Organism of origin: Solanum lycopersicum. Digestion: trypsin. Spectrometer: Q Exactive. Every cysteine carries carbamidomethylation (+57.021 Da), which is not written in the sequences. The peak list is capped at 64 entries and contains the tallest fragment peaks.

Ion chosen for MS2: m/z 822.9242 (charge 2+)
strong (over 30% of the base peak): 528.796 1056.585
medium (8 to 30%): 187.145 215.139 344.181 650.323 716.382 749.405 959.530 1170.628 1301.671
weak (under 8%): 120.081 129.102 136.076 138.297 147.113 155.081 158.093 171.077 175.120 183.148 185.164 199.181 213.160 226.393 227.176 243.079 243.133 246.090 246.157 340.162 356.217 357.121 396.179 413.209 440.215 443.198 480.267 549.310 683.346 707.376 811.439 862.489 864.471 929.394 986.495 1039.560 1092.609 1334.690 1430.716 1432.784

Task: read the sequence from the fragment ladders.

From precursor m/z 822.9242 and charge 2+, the neutral mass comes to 1643.834 Da.

Beginning at water plus a proton (19.018), read the y ions from the C-terminus:
y1 175.120: +156.102 = R
y2 246.157: +71.037 = A
y ion 650.323: +404.166 = a stretch that the mass alone does not identify
y ion 749.405: +99.082 = V
y ion 862.489: +113.084 = L/I
y ion 959.530: +97.041 = P
y ion 1056.585: +97.055 = P
y ion 1170.628: +114.043 = N
y ion 1301.671: +131.043 = M
y ion 1430.716: +129.045 = E
Remainder from the last y ion to MH+: 214.13 = a gap that may be L/I + T (this step gives no order)

b series, N-terminal end first, starting from the mass of a proton (1.007):
b2 215.139: +214.132 = a gap that may be L/I + T (this step gives no order)
b3 344.181: +129.042 = E

Sequence with mass gaps: [214.132 Da]EMNPPLV[404.166 Da]AR. L is written for L/I.

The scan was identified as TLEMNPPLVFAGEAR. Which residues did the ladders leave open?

The gap of 214.132 is TL, calculated 214.132.
The gap of 404.166 is FAGE, calculated 404.170.
Total: 1643.834 Da calculated, 1643.834 Da from the precursor.

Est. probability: 0.99
Interpreted peaks: 175.120 -> y(1), 246.157 -> y(2), 650.323 -> y(6), 749.405 -> y(7), 862.489 -> y(8), 959.530 -> y(9), 480.267 -> y(9)++, 1056.585 -> y(10), 528.796 -> y(10)++, 1170.628 -> y(11), 1301.671 -> y(12), 1430.716 -> y(13), 215.139 -> b(2), 344.181 -> b(3), 158.093 -> y(1)-NH3, 1039.560 -> y(10)-NH3, 187.145 -> a(2), 185.164 -> internal LV-CO, 213.160 -> internal LV, 243.133 -> internal LE, 246.090 -> internal MN, 120.081 -> immonium F